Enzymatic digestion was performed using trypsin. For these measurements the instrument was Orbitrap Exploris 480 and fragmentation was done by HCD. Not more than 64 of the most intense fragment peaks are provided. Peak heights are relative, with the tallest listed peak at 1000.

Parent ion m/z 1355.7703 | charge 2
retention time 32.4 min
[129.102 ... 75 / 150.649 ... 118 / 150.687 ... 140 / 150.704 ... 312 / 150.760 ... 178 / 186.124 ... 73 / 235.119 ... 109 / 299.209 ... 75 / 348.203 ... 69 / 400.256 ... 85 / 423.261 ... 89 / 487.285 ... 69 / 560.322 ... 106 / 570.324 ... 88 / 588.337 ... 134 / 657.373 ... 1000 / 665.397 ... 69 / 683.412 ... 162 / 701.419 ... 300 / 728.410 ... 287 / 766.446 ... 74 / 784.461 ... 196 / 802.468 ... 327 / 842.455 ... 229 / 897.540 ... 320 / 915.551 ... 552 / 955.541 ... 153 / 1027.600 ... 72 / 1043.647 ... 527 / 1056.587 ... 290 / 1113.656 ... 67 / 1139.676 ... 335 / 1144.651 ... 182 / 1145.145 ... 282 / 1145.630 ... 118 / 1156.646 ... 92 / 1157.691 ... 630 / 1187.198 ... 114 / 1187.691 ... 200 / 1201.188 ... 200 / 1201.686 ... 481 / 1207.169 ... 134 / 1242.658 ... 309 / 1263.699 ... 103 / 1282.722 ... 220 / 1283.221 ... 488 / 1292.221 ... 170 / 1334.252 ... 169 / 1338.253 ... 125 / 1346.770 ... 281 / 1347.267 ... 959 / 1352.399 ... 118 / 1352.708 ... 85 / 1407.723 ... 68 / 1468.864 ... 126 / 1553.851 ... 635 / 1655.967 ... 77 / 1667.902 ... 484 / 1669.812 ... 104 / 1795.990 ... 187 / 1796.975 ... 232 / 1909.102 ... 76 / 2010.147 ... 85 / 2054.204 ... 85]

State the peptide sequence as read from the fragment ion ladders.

In neutral form, the 2+ precursor at m/z 1355.7703 has a mass of 2709.526 Da.

Start at 19.018 (water plus a proton) and follow the y series from the C-terminus:
y ion 423.261: +404.243 = a gap (residues unknown)
y ion 560.322: +137.061 = H
y ion 657.373: +97.051 = P
y ion 728.410: +71.037 = A
y ion 842.455: +114.045 = N
y ion 955.541: +113.086 = L/I
y ion 1056.587: +101.046 = T
y ion 1242.658: +186.071 = W
y ion 1553.851: +311.193 = a gap (residues unknown)
y ion 1667.902: +114.051 = N
y ion 1795.990: +128.088 = K
Subtracting the last y ion from MH+: 914.54 = a gap (residues unknown)

From the N-terminus, the b series, with one proton (1.007) as its origin:
b2 186.124: +185.117 = maybe G + K; order not shown
b3 299.209: +113.085 = L/I
b4 400.256: +101.047 = T
b5 487.285: +87.029 = S
b6 588.337: +101.052 = T
b7 701.419: +113.082 = L/I
b8 802.468: +101.049 = T
b9 915.551: +113.083 = L/I
b10 1043.647: +128.096 = K
b11 1157.691: +114.044 = N
b ion 1468.864: +311.173 = a gap (residues unknown)

Together the steps give [185.117]LTSTLTLKN[311.173]WTLNAPH[404.243], with each open stretch written as its mass. Leu and Ile weigh the same, so both are written L.

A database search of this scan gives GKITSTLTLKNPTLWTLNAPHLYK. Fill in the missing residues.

Gap 185.117 -> GK (185.116)
Gap 311.173 -> PTL (311.185)
Gap 404.243 -> LYK (404.242)
Its calculated mass is 2709.522 Da, and the precursor gives 2709.526.

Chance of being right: 0.99
Peaks accounted for:
129.102 y1-H2O
186.124 b2
235.119 int PH
299.209 b3
348.203 int PHL
400.256 b4
423.261 y3
487.285 b5
560.322 y4
570.324 b6-H2O
588.337 b6
657.373 y5
683.412 b7-H2O
701.419 b7
728.410 y6
784.461 b8-H2O
802.468 b8
842.455 y7
897.540 b9-H2O
915.551 b9
955.541 y8
1027.600 b19^2
1043.647 b10
1056.587 y9
1139.676 b11-H2O
1144.651 b21^2
1145.145 b21^2 M+1
1157.691 b11
1201.188 b22^2
1201.686 b22^2 M+1
1242.658 y10
1282.722 b23^2
1283.221 b23^2 M+1
1346.770 precursor-H2O^2
1347.267 precursor-NH3^2
1468.864 b14
1553.851 y13
1667.902 y14
1795.990 y15
1909.102 y16
2010.147 y17